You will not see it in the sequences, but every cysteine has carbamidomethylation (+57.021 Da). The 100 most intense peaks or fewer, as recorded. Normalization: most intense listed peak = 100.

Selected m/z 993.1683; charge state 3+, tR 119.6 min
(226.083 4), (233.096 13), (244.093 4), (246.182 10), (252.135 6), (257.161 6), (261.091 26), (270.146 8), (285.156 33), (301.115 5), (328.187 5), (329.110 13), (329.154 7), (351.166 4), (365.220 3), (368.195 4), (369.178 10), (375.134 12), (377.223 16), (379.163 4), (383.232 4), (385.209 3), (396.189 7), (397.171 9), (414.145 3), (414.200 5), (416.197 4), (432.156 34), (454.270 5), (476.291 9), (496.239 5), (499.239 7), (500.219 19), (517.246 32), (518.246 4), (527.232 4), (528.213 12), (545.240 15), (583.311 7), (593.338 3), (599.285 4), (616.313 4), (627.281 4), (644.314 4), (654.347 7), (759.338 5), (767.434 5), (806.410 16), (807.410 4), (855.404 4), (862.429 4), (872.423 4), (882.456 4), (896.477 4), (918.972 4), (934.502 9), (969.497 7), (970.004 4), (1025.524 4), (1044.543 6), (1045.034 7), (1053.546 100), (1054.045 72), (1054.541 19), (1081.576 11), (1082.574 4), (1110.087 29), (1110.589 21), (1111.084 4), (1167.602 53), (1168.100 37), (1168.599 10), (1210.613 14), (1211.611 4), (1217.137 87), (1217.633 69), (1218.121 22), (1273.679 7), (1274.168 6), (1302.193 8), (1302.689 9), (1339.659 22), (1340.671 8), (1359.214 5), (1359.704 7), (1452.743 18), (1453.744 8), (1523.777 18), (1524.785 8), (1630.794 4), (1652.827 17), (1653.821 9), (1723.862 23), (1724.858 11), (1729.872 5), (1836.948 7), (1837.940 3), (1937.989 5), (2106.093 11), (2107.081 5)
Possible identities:
1. MENGIVDLPATLAEALEEFKSNEVMVK: very high, 99%
Mods: none
Elemental formula: C130H213N31O44S2
Calculated mass: 2976.4824 Da
Share of listed intensity explained: 85%
Cleavages seen: 21 of 26
From protein: Glutamine synthetase (glnA, P12425)
Location: 381-407
Organism: Bacillus subtilis
What each peak is: 226.083: int. EN-H2O, 233.096: a2, 244.093: int. EN, 246.182: y2, 252.135: int. PAT-H2O, 261.091: b2, 270.146: int. PAT, 285.156: int. NGI, 301.115: int. ENG, 328.187: int. IVD, 375.134: b3, 377.223: y3, 383.232: int. LPAT, 385.209: int. GIVD, 414.145: b4-H2O, 414.200: int. ENGI, 432.156: b4, 454.270: int. PATLA, 476.291: y4, 517.246: a5, 518.246: a5 M+1, 527.232: b5-H2O, 528.213: b5-NH3, 545.240: b5, 583.311: int. PATLAE, 616.313: a6, 627.281: b6-NH3, 644.314: b6, 759.338: b7, 806.410: y7, 807.410: y7 M+1, 862.429: y15 2+, 872.423: b8, 918.972: y16 2+, 934.502: y8, 969.497: y17 2+, 970.004: y17 2+ M+1, 1044.543: y19-H2O 2+, 1053.546: y19 2+, 1054.045: y19 2+ M+1, 1054.541: y19 2+ M+2, 1081.576: y9, 1082.574: y9 M+1, 1110.087: y20 2+, 1110.589: y20 2+ M+1, 1111.084: y20 2+ M+2, 1167.602: y21 2+, 1168.100: y21 2+ M+1, 1168.599: y21 2+ M+2, 1210.613: y10, 1211.611: y10 M+1, 1217.137: y22 2+, 1217.633: y22 2+ M+1, 1273.679: y23 2+, 1302.193: y24 2+, 1302.689: y24 2+ M+1, 1339.659: y11, 1340.671: y11 M+1, 1359.214: y25 2+, 1452.743: y12, 1453.744: y12 M+1, 1523.777: y13, 1524.785: y13 M+1, 1652.827: y14, 1653.821: y14 M+1, 1723.862: y15, 1724.858: y15 M+1, 1836.948: y16, 1837.940: y16 M+1, 1937.989: y17, 2106.093: y19, 2107.081: y19 M+1

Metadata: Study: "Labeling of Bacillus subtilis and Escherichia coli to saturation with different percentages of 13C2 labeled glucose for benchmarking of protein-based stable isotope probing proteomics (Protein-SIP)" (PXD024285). The study covers Escherichia coli and Bacillus subtilis subsp. subtilis 6051-HGW. Sample conditions: strain: ATCC 6051; material: cells; medium: Bacillus minimal medium with glucose; treatment: glucose-2-13C labeling; dose: 0% 13C2 glucose (natural abundance). Protease for the digest: trypsin. Instrument: Q Exactive Plus, HCD.